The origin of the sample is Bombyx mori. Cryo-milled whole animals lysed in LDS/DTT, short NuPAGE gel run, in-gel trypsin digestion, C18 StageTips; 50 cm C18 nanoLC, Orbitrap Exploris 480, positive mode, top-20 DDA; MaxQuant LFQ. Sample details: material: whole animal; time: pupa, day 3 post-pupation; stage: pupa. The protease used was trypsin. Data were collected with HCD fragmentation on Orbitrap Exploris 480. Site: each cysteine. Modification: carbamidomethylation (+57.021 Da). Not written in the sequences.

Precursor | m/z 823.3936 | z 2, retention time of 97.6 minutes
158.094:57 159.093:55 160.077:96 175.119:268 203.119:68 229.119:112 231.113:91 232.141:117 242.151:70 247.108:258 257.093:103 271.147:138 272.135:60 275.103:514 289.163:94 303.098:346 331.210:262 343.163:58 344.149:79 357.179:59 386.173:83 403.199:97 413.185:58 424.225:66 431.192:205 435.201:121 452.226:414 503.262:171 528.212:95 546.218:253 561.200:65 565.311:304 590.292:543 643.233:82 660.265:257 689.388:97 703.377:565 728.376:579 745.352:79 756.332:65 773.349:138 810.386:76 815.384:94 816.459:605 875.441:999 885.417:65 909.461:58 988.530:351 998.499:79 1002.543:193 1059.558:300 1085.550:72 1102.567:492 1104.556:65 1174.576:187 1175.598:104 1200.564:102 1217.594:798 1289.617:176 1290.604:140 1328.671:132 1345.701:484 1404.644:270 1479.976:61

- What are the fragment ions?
  158.094 (y(1)-NH3); 159.093 (imm(W)); 175.119 (y(1)); 232.141 (y(2)); 242.151 (b(3)); 331.210 (y(3)); 344.149 (int IDD); 357.179 (b(4)); 503.262 (y(5)); 590.292 (y(6)); 703.377 (y(7)); 816.459 (y(8)); 1002.543 (y(9)); 1059.558 (y(10)); 1174.576 (y(11)); 1200.564 (b(12)); 1289.617 (y(12)); 1404.644 (y(13))

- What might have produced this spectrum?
  GAIDDDGWLLSGDVGR - 99%
Probably mixed in: LNHSPFNVNIEVDSNVASDAVVK (3+), giving 452.226 (b(4)); 689.388 (y(7)); 909.461 (b(8)); 1104.556 (y(11))